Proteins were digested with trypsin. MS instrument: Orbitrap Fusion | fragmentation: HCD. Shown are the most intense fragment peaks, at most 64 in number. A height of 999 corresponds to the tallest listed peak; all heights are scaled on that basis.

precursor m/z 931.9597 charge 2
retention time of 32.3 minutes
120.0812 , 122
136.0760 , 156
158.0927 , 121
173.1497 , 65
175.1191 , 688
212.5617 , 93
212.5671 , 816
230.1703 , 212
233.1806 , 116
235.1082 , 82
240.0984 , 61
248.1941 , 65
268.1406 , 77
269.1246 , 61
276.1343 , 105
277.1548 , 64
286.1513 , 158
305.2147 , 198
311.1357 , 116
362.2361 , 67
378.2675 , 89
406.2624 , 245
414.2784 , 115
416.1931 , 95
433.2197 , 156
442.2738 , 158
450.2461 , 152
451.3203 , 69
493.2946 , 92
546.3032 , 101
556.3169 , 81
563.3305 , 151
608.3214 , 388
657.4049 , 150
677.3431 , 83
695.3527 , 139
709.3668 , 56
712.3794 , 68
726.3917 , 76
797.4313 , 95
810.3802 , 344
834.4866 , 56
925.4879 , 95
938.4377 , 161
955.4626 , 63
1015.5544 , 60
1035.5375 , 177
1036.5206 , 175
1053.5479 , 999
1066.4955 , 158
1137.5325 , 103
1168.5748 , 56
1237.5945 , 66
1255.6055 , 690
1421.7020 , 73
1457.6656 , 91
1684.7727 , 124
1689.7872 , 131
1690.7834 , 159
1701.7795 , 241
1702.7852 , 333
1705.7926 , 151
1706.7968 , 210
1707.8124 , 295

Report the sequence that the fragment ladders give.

Given a precursor m/z of 931.9597 and a charge of 2+, the neutral mass equals 1861.905 Da.

In the y series, reading runs from the C-terminus and begins at water plus a proton (19.018):
y1 175.1191: +156.1013 = R
y3 450.2461: +275.1270 = a gap, perhaps F + Q
y4 563.3305: +113.0844 = L/I
y5 726.3917: +163.0612 = Y
y6 797.4313: +71.0396 = A
y7 925.4879: +128.0566 = Q
y8 1053.5479: +128.0600 = Q
y9 1168.5748: +115.0269 = D
y10 1255.6055: +87.0307 = S
y12 1457.6656: +202.0601 = a gap, perhaps A + M, or D + S
MH+ exceeds the last y ion by 405.25, corresponding to T with the terminal +304.21

The b series goes from the N-terminus, and its starting value is a proton (1.007):
b1 406.2624: +405.2551 = T with the terminal +304.21
b2 493.2946: +87.0322 = S
b3 608.3214: +115.0268 = D
b4 695.3527: +87.0313 = S
b5 810.3802: +115.0275 = D
b6 938.4377: +128.0575 = Q
b7 1066.4955: +128.0578 = Q
b8 1137.5325: +71.0370 = A

That gives [+304.2071]-TSDSDQQAYL(275.1270 Da)R; these steps do not settle the rest. I and L are not distinguished.

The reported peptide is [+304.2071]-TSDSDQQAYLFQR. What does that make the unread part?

The gap of 275.1270 is FQ, calculated 275.127.
Calculated mass 1861.913 Da; observed 1861.905 Da.

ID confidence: strong
Annotation: 120.0812 immonium F, 136.0760 immonium Y, 158.0927 y1-NH3, 175.1191 y1, 235.1082 internal AY, 276.1343 internal FQ, 277.1548 internal YL, 286.1513 y2-NH3, 305.2147 tag ion, 378.2675 a1, 406.2624 b1, 433.2197 y3-NH3, 450.2461 y3, 493.2946 b2, 546.3032 y4-NH3, 563.3305 y4, 608.3214 b3, 677.3431 b4-H2O, 695.3527 b4, 709.3668 y5-NH3, 726.3917 y5, 797.4313 y6, 810.3802 b5, 925.4879 y7, 938.4377 b6, 1036.5206 y8-NH3, 1053.5479 y8, 1066.4955 b7, 1137.5325 b8, 1168.5748 y9, 1237.5945 y10-H2O, 1255.6055 y10, 1457.6656 y12